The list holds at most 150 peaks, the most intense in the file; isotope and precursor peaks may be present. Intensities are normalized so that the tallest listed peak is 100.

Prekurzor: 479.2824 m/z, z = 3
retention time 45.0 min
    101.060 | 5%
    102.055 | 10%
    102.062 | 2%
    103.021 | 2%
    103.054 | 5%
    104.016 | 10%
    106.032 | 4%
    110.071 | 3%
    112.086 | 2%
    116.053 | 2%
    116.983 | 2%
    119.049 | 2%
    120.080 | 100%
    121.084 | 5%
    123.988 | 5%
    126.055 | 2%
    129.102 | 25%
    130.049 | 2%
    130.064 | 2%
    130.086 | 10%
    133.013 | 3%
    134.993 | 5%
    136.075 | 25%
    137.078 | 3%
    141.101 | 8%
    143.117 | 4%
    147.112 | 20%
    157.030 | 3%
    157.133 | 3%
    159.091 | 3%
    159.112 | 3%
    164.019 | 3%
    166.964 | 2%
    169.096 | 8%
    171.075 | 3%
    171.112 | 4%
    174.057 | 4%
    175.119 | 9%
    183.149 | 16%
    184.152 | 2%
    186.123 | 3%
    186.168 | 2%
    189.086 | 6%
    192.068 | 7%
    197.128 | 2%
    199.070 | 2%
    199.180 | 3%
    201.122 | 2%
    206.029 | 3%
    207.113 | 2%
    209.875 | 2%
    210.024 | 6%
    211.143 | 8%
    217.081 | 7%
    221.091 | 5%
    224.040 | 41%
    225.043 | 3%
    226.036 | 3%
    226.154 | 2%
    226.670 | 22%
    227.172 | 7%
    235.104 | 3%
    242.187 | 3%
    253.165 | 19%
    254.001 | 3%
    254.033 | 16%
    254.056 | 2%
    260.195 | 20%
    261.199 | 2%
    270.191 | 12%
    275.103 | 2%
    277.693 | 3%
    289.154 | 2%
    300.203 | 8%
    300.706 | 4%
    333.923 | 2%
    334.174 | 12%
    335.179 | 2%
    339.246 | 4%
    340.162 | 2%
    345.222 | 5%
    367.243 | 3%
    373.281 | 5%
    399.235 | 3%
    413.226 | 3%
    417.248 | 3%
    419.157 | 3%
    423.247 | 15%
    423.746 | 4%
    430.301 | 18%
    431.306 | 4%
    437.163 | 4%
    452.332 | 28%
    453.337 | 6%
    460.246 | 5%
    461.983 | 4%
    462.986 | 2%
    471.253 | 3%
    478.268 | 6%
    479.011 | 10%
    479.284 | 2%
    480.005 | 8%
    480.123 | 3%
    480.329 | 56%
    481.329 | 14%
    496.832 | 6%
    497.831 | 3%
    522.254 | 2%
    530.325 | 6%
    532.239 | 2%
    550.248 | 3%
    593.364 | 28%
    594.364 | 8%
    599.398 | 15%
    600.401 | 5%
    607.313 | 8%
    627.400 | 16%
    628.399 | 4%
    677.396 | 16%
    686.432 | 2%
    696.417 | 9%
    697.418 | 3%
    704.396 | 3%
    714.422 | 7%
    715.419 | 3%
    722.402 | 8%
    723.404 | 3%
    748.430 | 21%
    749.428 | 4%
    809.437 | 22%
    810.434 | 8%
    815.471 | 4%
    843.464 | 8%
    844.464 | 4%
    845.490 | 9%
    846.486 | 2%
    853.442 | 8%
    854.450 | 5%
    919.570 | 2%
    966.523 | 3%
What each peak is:
120.080 immonium F
593.364 y5+
129.102 y1-H2O+
136.075 immonium Y
809.437 y7+
147.112 y1+
260.195 y2+
253.165 b2-NH3+
430.301 y4+
183.149 int. PI-CO
627.400 b5+
599.398 a5+
334.174 int. YGL
270.191 b2+
102.055 immonium E
130.086 y1-NH3+
175.119 b3-H2O++
696.417 b6-H2O+
722.402 y6+
843.464 b7+
594.364 y5+ isotope
211.143 int. PI
810.434 y7+ isotope
217.081 int. SE
714.422 b6+
189.086 int. SE-CO
600.401 a5+ isotope
121.084 immonium F isotope
221.091 int. YG
373.281 y3+
339.246 a3+
815.471 a7+
628.399 b5+ isotope
171.112 int. GL
844.464 b7+ isotope
437.163 int. SEYG
431.306 y4+ isotope
143.117 int. GL-CO
367.243 b3+
723.404 y6+ isotope
704.396 y6-H2O+
697.418 b6-H2O+ isotope
715.419 b6+ isotope
137.078 immonium Y isotope
235.104 int. FS
242.187 y2-H2O+
686.432 a6+
199.070 int. SE-H2O
112.086 immonium R-NH3
184.152 int. PI-CO isotope
207.113 int. FS-CO
335.179 int. YGL isotope
261.199 y2+ isotope
Candidate peptides:
- LRPIFSEYGLLK - 0.99
Mods: none; Monoisotopic mass: 1434.8235 Da; Matched intensity: 50%; Cleavages seen: 9 of 11; Specificity: one end was not made by the enzyme; Residues the ladder does not order: L1-R2, I4-F5

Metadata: Proteolysis was carried out with trypsin. Data acquired on Q Exactive HF.